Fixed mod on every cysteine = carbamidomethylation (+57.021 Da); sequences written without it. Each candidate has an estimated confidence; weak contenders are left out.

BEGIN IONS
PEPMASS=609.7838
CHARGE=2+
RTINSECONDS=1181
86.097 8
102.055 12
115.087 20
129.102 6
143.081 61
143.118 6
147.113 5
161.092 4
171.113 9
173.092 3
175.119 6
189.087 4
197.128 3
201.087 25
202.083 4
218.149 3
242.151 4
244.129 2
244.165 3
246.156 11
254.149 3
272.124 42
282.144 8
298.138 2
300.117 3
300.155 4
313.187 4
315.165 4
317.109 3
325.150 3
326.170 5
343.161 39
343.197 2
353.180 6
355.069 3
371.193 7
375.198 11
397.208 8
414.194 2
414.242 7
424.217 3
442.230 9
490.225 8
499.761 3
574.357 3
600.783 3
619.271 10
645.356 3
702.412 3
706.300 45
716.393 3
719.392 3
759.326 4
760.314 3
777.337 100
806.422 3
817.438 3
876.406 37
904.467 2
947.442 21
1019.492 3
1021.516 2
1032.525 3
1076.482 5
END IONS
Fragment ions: y7 at 777.337, b2 at 143.081, y6 at 706.300, b3 at 272.124, b4 at 343.161, y8 at 876.406, internal-AE at 201.087, y9 at 947.442, a2 at 115.087, imm(E) at 102.055, y3 at 375.198, y2 at 246.156, y5 at 619.271, internal-AV at 171.113, b5 at 442.230, internal-EAV-H2O at 282.144, y4 at 490.225, internal-AEAV at 371.193, y1 at 175.119, internal-AV-CO at 143.118, y10 at 1076.482, internal-AVA at 242.151, internal-EAV at 300.155, y7-H2O at 759.326, a4 at 315.165, b4-H2O at 325.150, prec-H2O^2 at 600.783, y7-NH3 at 760.314, internal-AE-CO at 173.092, b5-H2O at 424.217, a3 at 244.129
Best candidate: AAEAVASEDEAR - 99%
Modified residues: none | Calculated monoisotopic mass: 1217.5524 Da | Explained intensity: 81% | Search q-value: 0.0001 | Protein match: Uncharacterized protein (GL50803_0011354, A8BFE9) | Protein's organism: Giardia intestinalis | Precursor neutral mass: 1217.553 Da | Residues whose order the peaks leave open: none

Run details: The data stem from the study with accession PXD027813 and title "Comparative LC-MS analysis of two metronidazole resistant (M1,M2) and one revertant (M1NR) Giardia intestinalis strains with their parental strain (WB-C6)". The origin of the sample is Giardia lamblia ATCC 50803. Sample details: material: trophozoite cells; medium: TYI-S-33; strain: WB-C6; genotype: parental, metronidazole sensitive. Proteins were proteolysed with trypsin. Note that the data were acquired on Q Exactive Plus with HCD fragmentation.